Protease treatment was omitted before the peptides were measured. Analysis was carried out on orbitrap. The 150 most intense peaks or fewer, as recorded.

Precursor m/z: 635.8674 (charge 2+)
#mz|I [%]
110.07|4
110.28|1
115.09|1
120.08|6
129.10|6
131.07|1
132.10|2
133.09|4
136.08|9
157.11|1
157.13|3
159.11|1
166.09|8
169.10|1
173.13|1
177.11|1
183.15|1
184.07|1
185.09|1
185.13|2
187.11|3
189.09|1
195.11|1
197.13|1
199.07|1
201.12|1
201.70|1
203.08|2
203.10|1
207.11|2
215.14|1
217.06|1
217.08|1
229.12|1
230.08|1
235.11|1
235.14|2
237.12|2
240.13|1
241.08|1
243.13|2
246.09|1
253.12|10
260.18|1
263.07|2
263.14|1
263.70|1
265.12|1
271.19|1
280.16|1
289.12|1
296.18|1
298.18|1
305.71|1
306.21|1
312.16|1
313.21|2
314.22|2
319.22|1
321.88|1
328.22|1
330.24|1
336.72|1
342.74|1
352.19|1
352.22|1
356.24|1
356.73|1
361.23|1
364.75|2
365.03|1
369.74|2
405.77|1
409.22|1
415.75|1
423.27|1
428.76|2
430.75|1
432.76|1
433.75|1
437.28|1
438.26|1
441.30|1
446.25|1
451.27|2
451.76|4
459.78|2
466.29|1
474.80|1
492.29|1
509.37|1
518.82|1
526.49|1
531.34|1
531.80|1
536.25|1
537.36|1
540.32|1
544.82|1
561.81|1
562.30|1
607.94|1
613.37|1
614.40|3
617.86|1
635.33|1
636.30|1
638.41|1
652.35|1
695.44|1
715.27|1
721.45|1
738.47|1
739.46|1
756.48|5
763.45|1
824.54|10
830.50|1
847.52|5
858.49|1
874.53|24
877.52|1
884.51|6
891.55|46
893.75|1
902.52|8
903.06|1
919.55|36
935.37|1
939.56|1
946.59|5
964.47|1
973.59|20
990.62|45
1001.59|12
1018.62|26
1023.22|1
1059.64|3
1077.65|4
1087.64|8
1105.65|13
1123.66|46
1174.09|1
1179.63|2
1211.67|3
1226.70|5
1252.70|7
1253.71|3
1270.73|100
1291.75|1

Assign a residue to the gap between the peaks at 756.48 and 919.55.
For a gap of 163.07, the match is tyrosine (Y), with residue mass 163.06.

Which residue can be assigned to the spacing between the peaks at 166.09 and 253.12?
For a gap of 87.03, the match is serine (S), with residue mass 87.03.

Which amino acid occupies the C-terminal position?
The residue is phenylalanine (F).

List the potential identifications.
RRKITTYVSF
Estimated probability: 99%

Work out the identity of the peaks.
166.09: y1, 253.12: y2, 352.19: y3, 313.21: b2, 441.30: b3, 328.22: b5++, 756.48: b6, 919.55: b7, 1018.62: b8, 1105.65: b9, 235.11: y2-H2O, 296.18: b2-NH3, 537.36: b4-NH3, 638.41: b5-NH3, 319.22: b5-H2O++, 738.47: b6-H2O, 739.46: b6-NH3, 369.74: b6-H2O++, 902.52: b7-NH3, 451.27: b7-H2O++, 451.76: b7-NH3++, 1001.59: b8-NH3, 1087.64: b9-H2O, 544.82: b9-NH3++, 891.55: a7, 990.62: a8, 1077.65: a9, 1270.73: precursor, 120.08: Imm-F, 136.08: Imm-Y

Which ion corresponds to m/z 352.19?
Ion y3 is the peak at m/z 352.19: the last 3 residues (VSF), charge 1+.

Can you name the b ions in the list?
b2, b3, b5, b6, b7, b8 and b9.